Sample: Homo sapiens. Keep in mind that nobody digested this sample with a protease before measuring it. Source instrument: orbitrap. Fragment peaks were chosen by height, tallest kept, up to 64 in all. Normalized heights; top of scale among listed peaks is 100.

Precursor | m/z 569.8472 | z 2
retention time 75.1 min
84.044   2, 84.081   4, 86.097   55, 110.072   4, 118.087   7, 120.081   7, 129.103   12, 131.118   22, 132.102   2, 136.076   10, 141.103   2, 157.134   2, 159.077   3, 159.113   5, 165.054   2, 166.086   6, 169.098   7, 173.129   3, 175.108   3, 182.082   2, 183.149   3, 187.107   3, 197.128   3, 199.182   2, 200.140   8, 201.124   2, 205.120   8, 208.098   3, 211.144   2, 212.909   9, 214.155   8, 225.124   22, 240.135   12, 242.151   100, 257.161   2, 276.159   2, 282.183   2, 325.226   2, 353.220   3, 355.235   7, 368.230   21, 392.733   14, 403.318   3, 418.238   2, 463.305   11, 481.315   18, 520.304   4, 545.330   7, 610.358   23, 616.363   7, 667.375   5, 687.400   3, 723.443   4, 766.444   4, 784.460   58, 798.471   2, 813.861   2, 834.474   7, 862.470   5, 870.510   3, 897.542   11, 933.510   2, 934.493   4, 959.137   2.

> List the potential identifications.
{"LQIPAAKLEGV": "99%"}

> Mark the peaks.
b2 = 242.151; y8 = 784.460; imm L/I = 86.097; PAAKLE internal = 610.358; b2-17 = 225.124; PAAK internal = 368.230; PAAKL internal = 481.315; y8^2+ = 392.733; PAA internal = 240.135; y9 = 897.542; AK internal = 200.140; a2 = 214.155; y1 = 118.087; y5 = 545.330; y6 = 616.363; b3 = 355.235; PA internal = 169.098; imm K-17 = 84.081; y8-18 = 766.444; y7 = 687.400; y2 = 175.108; b7-17^2+ = 353.220; IP-28 internal = 183.149; imm E-18 = 84.044; PA-28 internal = 141.103; IP internal = 211.144; IPA internal = 282.183